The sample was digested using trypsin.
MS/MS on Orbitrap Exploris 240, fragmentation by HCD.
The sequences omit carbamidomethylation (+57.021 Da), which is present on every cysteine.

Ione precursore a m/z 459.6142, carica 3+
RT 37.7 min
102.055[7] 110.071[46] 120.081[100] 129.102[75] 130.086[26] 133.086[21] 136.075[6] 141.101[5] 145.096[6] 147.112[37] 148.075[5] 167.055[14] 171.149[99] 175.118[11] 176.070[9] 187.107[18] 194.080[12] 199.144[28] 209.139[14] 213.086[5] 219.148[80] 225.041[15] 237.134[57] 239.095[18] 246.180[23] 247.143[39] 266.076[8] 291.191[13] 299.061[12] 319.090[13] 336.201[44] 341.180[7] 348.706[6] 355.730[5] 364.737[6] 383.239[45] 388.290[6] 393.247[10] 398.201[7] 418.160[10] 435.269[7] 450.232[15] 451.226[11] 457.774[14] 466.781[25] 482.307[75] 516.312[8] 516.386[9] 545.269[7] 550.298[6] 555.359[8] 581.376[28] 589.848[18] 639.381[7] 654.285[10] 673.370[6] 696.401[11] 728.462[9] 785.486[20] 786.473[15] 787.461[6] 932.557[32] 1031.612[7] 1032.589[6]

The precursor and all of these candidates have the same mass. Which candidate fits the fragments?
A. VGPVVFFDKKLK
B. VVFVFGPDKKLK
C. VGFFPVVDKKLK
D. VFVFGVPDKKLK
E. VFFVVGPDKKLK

Answer B: VVFVFGPDKKLK.

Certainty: very strong
Ion assignments: 120.081 imm F, 129.102 y1-H2O, 130.086 y1-NH3, 147.112 y1, 171.149 a2, 199.144 b2, 341.180 internal-PDK, 355.730 y6-H2O^2, 364.737 y6^2, 388.290 y3, 393.247 y7^2, 398.201 internal-GPDK, 457.774 y8-H2O^2, 466.781 y8^2, 516.312 y9^2, 516.386 y4, 589.848 y10^2, 639.381 y11^2, 728.462 y6, 785.486 y7, 932.557 y8, 1031.612 y9